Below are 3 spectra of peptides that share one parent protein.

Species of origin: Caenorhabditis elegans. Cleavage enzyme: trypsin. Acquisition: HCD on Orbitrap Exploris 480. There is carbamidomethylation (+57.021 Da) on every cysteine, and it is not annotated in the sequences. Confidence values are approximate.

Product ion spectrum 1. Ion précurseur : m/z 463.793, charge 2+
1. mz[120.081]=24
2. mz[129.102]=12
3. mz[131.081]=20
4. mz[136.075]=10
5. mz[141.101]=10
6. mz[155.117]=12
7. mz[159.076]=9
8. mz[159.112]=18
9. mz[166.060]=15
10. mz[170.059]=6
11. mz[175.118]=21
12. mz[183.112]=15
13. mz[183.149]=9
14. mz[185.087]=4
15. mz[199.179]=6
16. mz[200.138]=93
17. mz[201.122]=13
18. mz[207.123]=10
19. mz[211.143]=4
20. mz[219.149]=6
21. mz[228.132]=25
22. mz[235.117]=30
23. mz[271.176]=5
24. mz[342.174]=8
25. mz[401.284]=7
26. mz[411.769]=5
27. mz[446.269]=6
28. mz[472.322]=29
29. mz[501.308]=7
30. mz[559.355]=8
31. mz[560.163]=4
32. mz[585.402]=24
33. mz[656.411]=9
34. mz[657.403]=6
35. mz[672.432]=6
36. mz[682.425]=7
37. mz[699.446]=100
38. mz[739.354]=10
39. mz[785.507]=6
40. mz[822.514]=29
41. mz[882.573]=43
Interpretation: NINIALLR
Match probability: 99%
Fragment matches:
699.446 → y6
200.138 → a2
472.322 → y4
228.132 → b2
585.402 → y5
175.118 → y1
342.174 → b3
401.284 → y3
682.425 → y6-NH3
271.176 → y2-NH3

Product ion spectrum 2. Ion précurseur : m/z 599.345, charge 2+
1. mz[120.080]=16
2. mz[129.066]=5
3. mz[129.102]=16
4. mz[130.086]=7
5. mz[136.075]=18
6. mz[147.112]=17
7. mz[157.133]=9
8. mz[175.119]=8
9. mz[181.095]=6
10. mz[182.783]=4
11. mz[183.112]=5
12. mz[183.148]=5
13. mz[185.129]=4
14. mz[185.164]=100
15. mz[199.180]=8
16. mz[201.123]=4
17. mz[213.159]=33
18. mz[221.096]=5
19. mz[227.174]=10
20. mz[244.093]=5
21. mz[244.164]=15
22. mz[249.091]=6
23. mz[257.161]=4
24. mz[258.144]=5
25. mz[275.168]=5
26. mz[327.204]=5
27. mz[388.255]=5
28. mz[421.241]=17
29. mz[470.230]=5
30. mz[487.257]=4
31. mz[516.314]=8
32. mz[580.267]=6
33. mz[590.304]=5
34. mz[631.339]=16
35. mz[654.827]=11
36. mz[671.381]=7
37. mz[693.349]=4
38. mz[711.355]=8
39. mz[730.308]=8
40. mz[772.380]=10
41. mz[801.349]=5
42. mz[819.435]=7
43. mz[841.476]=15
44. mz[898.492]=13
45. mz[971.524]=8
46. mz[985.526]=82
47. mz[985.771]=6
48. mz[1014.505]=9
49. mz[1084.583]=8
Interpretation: LVSGPIDQIQK
Match probability: 99%
Fragment matches:
185.164 → a2
985.526 → y9
213.159 → b2
421.241 → y7++
147.112 → y1
631.339 → y5
129.102 → y1-H2O
841.476 → y7
898.492 → y8
516.314 → y4
1084.583 → y10
130.086 → y1-NH3
275.168 → y2
388.255 → y3
244.093 → DQ internal
258.144 → y2-NH3
257.161 → y2-H2O

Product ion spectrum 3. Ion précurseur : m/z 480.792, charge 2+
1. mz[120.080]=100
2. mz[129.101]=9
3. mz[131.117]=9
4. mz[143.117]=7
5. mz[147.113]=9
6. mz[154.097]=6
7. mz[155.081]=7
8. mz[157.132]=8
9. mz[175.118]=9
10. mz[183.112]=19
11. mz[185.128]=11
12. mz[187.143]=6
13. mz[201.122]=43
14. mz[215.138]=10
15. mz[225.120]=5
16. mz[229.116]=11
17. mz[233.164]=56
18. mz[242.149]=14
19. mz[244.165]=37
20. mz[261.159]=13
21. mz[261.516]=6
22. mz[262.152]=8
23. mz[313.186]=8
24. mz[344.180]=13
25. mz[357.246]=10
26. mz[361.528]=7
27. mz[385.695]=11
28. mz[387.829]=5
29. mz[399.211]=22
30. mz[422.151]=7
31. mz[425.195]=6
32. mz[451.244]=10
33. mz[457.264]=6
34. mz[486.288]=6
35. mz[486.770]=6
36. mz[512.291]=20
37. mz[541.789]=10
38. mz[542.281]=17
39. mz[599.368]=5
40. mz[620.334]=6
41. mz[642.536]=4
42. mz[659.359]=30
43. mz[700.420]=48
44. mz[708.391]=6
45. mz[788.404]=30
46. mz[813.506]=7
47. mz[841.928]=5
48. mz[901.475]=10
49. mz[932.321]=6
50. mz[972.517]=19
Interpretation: FLTLELPK
Match probability: 99%
Fragment matches:
120.080 → Imm-F
233.164 → a2
700.420 → y6
244.165 → y2
261.159 → b2
344.180 → TLE internal
357.246 → y3
147.113 → y1
129.101 → y1-H2O
813.506 → y7
457.264 → LTLE internal
486.288 → y4
599.368 → y5

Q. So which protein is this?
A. FTH domain-containing protein (BE10.3, O17552).

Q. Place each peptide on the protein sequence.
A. NINIALLR (59-66), FLTLELPK (364-371), LVSGPIDQIQK (442-452).

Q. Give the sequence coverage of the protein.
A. 27 of its 537 residues (5%).